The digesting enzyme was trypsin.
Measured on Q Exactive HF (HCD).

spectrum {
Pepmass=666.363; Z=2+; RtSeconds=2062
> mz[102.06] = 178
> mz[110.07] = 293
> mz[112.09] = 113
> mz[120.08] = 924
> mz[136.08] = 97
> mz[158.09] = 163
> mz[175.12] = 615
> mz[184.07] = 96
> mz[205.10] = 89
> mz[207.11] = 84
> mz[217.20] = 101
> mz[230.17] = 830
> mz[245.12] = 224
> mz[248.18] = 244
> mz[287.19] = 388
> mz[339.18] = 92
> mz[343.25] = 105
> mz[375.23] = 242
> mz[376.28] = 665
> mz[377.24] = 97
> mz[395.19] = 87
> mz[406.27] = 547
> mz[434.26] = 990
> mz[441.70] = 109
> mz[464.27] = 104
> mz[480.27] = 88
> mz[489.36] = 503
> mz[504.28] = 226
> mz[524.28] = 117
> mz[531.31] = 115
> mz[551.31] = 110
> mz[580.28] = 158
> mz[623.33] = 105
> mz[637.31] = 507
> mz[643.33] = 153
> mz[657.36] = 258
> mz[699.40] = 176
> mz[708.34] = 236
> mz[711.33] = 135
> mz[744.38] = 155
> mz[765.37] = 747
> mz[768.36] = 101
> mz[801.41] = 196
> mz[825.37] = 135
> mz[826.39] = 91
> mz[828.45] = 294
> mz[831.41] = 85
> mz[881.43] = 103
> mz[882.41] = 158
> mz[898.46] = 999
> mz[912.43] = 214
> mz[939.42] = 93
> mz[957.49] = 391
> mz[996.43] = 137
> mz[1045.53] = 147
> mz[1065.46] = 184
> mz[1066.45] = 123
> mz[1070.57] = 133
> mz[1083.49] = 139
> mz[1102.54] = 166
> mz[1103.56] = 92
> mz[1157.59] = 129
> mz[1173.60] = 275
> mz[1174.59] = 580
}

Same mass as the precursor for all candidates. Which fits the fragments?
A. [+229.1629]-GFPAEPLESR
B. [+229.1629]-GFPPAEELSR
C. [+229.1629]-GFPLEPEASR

The answer is B, [+229.1629]-GFPPAEELSR. The number of matched b and y ions is 11 for A, 14 for B and 9 for C.

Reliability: confident, 99%
Fragment matches: 102.06 -> imm E, 112.09 -> imm R-NH3, 120.08 -> imm F, 158.09 -> y1-NH3, 175.12 -> y1, 230.17 -> cleaved tag, 245.12 -> y2-NH3, 287.19 -> b1, 375.23 -> y3, 395.19 -> internal-PPAE, 406.27 -> a2, 434.26 -> b2, 504.28 -> y4, 531.31 -> b3, 657.36 -> precursor-H2O^2+, 699.40 -> b5, 801.41 -> y7, 828.45 -> b6, 881.43 -> y8-NH3, 898.46 -> y8, 957.49 -> b7, 1045.53 -> y9, 1070.57 -> b8, 1157.59 -> b9
Probably co-isolated: [+229.1629]-FSSC[+57.0215]GGGGGSFGAGGGFGSR, charge 3, m/z 665.64; its peaks: 464.27 -> b2, 551.31 -> b3, 580.28 -> y6, 637.31 -> y7, 708.34 -> y8, 711.33 -> b4, 765.37 -> y9, 825.37 -> b6, 912.43 -> y10, 939.42 -> b8